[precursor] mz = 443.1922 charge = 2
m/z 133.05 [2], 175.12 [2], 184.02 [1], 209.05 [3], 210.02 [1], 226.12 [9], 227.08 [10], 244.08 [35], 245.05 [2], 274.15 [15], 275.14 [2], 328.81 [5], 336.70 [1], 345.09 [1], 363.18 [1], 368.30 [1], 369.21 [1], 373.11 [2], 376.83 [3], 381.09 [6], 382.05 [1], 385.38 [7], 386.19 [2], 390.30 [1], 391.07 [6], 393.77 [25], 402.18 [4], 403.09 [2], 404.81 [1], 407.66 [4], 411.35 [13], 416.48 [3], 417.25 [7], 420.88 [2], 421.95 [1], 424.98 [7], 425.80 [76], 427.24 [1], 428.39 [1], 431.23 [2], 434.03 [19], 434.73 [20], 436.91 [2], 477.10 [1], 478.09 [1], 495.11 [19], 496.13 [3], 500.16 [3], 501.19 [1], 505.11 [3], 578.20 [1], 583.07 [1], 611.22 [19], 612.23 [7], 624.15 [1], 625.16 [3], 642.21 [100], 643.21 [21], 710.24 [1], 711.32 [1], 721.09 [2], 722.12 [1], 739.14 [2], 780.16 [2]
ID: DQFNSM(ox)K
Probability: 99%
PTMs: oxidation on M6
Elemental formula: C36H56N10O14S
Intensity explained: 46%
Backbone bonds with an ion: 3 of 6
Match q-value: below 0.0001
Protein match: Cytochrome bd-I ubiquinol oxidase subunit 1 (cydA, P0ABJ9)
Position in protein: 342-348
Taxon: Escherichia coli
Neutral mass: 884.370 Da
Order not fixed by the main ion series: D1-Q2, S5-K7
Annotation: {"226.12": "b2-H2O", "227.08": "b2-NH3", "244.08": "b2", "381.09": "y3", "382.05": "y3 13C", "391.07": "b3", "434.03": "p-H2O²⁺", "495.11": "y4", "496.13": "y4 13C", "505.11": "b4", "625.16": "y5-NH3", "642.21": "y5", "643.21": "y5 13C"}

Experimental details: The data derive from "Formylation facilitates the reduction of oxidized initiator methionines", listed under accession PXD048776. This one is from Escherichia coli. The study asks how formylation or acetylation of initiator methionines affects their oxidation and their enzymatic reduction by methionine sulfoxide reductases. These two runs appear to be in vitro assays of a formylated MobB N-terminal substrate reduced by MsrA or by MsrB. Sample conditions: method: C18 nanoLC, Orbitrap Fusion Lumos, positive mode, DDA CID. Digestion of the proteins employed trypsin. Acquired with CID fragmentation. Fragment tolerance: 0.5 m/z.